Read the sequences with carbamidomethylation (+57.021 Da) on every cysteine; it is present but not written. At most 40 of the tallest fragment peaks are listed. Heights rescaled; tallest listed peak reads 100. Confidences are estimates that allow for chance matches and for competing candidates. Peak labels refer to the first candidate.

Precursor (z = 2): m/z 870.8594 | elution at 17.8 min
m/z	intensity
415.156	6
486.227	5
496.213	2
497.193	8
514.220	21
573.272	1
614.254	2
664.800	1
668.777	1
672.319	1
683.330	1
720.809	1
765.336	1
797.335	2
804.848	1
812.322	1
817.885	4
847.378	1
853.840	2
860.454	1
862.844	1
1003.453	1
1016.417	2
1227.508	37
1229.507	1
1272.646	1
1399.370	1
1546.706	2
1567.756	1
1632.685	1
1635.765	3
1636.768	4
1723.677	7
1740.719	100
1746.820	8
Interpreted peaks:
mz,ion
1227.508,y10
614.254,y10^2+
720.809,y12^2+ +NV
415.156,b4
514.220,b5 +V
797.335,b8 +PDA
496.213,b5-H2O
497.193,b5-NH3
486.227,a5
1740.719,prec
Likeliest peptide: NGENVPDACTQCFTK
Conf.: 0.90
Molecular formula: C70H109N21O27S2
Calculated monoisotopic mass: 1739.7243 Da
Precursor mass error: -11.5 ppm
Share of listed intensity explained: 77%
Backbone bonds with an ion: 4 of 14
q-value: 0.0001
Source protein: Lysophospholipase (PDIGIT_LOCUS3393, A0A9W4U7A8)
Location: 592-606
Taxon: Periconia digitata
Neutral mass: 1739.704 Da
Residues the ladder does not order: N1-E3, P6-A8, C9-K15

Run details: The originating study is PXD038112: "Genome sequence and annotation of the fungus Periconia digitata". The biological source of the sample is Periconia digitata. Sample details: strain: Y3 (CNCM I-4278); material: mycelium. The digestion used trypsin. The mass spectrometer used for acquisition was timsTOF Pro.